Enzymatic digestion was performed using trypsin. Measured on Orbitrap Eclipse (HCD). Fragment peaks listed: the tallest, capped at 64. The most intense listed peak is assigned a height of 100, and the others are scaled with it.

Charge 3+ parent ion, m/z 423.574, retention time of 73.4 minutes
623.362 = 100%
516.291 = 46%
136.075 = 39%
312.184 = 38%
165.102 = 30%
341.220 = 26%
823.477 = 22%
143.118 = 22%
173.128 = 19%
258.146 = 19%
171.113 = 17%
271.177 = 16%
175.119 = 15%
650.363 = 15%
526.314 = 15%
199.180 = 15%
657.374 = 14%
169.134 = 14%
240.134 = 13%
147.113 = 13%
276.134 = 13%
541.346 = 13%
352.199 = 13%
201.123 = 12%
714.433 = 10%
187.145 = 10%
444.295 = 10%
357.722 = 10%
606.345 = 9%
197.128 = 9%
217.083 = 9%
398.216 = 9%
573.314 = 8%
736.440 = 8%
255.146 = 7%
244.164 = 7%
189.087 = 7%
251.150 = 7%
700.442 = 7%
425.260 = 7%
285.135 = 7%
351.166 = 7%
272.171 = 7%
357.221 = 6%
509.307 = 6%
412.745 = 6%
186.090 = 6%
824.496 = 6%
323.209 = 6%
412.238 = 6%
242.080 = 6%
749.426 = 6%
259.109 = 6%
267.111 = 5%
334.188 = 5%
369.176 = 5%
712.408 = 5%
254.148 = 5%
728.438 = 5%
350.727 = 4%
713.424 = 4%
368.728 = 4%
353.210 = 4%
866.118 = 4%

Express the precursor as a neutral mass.
By the relation M = (m/z − 1.00728) × 3, M is 1267.700 Da.

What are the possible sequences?
#1 FQGLSLPTHLR - 99%

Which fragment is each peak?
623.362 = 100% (y5)
516.291 = 46% (n/a)
136.075 = 39% (n/a)
312.184 = 38% (y5^2)
165.102 = 30% (n/a)
341.220 = 26% (n/a)
823.477 = 22% (y7)
143.118 = 22% (n/a)
173.128 = 19% (n/a)
258.146 = 19% (internal GLS)
171.113 = 17% (n/a)
271.177 = 16% (y2-NH3)
175.119 = 15% (y1)
650.363 = 15% (n/a)
526.314 = 15% (y4)
199.180 = 15% (n/a)
657.374 = 14% (n/a)
169.134 = 14% (n/a)
240.134 = 13% (internal GLS-H2O)
147.113 = 13% (n/a)
276.134 = 13% (b2)
541.346 = 13% (n/a)
352.199 = 13% (internal THL)
201.123 = 12% (n/a)
714.433 = 10% (n/a)
187.145 = 10% (n/a)
444.295 = 10% (n/a)
357.722 = 10% (n/a)
606.345 = 9% (y5-NH3)
197.128 = 9% (n/a)
217.083 = 9% (n/a)
398.216 = 9% (n/a)
573.314 = 8% (n/a)
736.440 = 8% (y6)
255.146 = 7% (y4-NH3^2)
244.164 = 7% (n/a)
189.087 = 7% (n/a)
251.150 = 7% (n/a)
700.442 = 7% (n/a)
425.260 = 7% (y3)
285.135 = 7% (n/a)
351.166 = 7% (n/a)
272.171 = 7% (n/a)
357.221 = 6% (n/a)
509.307 = 6% (n/a)
412.745 = 6% (n/a)
186.090 = 6% (n/a)
824.496 = 6% (n/a)
323.209 = 6% (n/a)
412.238 = 6% (y7^2)
242.080 = 6% (n/a)
749.426 = 6% (n/a)
259.109 = 6% (b2-NH3)
267.111 = 5% (n/a)
334.188 = 5% (internal THL-H2O)
369.176 = 5% (n/a)
712.408 = 5% (n/a)
254.148 = 5% (n/a)
728.438 = 5% (n/a)
350.727 = 4% (n/a)
713.424 = 4% (n/a)
368.728 = 4% (y6^2)
353.210 = 4% (n/a)
866.118 = 4% (n/a)